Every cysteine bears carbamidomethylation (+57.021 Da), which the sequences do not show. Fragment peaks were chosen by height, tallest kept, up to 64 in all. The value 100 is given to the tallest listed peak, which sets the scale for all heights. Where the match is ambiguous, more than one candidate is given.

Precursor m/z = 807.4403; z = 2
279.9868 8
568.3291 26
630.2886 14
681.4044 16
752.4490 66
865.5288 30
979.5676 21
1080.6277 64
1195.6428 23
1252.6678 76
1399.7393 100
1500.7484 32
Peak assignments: {"y4": 568.3291, "y5": 681.4044, "y6": 752.4490, "y7": 865.5288, "y8": 979.5676, "y9": 1080.6277, "y10": 1195.6428, "y11": 1252.6678, "y12": 1399.7393}
Peptide call: ITFGDTNLAIFRVF (firm)
Calculated monoisotopic mass: 1612.8613 Da
Intensity explained: 89%
Bonds covered: 9 of 13
Specificity: one end was not made by the enzyme
Stretches of unproven order: I1-T2, F11-F14

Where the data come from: This sample is of Arabidopsis thaliana origin. Protein cleavage by trypsin. Mass spectrometer used: Q Exactive.